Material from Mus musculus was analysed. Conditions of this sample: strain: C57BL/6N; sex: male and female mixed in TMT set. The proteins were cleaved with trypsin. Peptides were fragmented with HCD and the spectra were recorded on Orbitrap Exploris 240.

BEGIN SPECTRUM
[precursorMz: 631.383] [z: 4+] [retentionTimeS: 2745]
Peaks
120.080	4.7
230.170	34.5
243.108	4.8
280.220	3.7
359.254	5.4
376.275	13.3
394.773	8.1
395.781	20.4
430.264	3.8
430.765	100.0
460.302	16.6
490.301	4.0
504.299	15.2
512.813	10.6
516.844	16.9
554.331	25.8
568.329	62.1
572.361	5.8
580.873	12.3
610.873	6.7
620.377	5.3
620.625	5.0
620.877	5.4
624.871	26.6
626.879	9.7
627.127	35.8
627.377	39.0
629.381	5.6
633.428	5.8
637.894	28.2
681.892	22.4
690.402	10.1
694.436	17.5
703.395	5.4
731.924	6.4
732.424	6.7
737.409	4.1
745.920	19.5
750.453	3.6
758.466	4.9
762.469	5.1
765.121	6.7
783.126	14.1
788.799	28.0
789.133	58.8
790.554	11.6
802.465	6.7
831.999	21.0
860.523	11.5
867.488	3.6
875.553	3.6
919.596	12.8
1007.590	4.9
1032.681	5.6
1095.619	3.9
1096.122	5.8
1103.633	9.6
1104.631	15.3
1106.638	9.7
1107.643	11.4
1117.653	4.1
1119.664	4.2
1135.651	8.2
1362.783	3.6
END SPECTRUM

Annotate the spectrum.
430.765 b_4^2+, 568.329 b_6^2+, 627.377 prec-NH3^4+ isotope, 627.127 prec-NH3^4+, 230.170 cleaved tag, 637.894 y_7^2+, 624.871 b_7^2+, 681.892 b_8^2+, 831.999 y_10^2+, 395.781 y_3^2+, 745.920 b_9^2+, 694.436 y_8^2+, 516.844 y_5^2+, 460.302 y_4^2+, 504.299 b_5^2+, 376.275 y_1, 919.596 y_4, 580.873 y_6^2+, 790.554 y_3, 860.523 b_4, 626.879 prec-H2O^4+, 1135.651 b_6, 802.465 b_10^2+, 572.361 y_6-NH3^2+, 1032.681 y_5, 629.381 y_7-NH3^2+, 758.466 y_9^2+, 1007.590 b_5, 243.108 internal NQ, 120.080 F immonium, 737.409 b_9-NH3^2+, 1362.783 b_8

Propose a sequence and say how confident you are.
(+229.16)-K(+229.16)GTDFQLNQLEGK(+229.16)K(+229.16), 99%

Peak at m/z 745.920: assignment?
That's b_9^2+ at m/z 745.920, in other words the first 9 residues (KGTDFQLNQ), charge 2+.

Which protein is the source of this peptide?
Serotransferrin (Tf, Q921I1), residues 122 to 135 (other genes whose proteins hold it: 1).

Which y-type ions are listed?
y1, y3, y4, y5, y6, y7, y8, y9 and y10.

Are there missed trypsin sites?
Yes, 2: after K1 and K13.